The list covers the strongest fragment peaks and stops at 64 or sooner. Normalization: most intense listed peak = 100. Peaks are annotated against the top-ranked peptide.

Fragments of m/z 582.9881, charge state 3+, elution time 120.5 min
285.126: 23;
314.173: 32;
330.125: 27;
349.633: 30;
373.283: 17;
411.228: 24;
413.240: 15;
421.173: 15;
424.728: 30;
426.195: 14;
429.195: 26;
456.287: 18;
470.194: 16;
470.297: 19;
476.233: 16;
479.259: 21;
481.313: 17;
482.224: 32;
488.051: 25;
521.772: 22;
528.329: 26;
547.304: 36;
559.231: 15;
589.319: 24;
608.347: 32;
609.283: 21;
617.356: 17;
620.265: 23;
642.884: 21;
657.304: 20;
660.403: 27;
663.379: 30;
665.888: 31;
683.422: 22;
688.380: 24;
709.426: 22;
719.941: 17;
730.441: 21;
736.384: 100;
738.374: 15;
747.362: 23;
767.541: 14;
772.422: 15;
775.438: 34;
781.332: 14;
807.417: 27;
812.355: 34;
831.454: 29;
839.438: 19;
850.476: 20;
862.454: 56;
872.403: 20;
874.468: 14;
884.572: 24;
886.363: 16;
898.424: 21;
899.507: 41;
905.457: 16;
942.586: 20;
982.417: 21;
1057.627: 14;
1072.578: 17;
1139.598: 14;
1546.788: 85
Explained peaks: 330.125 b3, 429.195 b4, 476.233 y4, 589.319 y5, 709.426 y12++, 736.384 y6, 831.454 y7-H2O
Suggested sequence: EAEVLLKDLFLDVDK
Confidence: fairly high, 90%
Close rivals: none found
Calculated mass: 1745.9451 Da
Precursor neutral mass: 1745.942 Da
Order not shown by the fragments: E1-E3, L5-L9, D12-K15

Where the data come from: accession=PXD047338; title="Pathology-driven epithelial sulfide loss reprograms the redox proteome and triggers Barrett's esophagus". The sample was sourced from Homo sapiens. Experimental condition: material: esophageal biopsy. Peptides were generated by digestion with trypsin. Instrument = timsTOF Pro 2.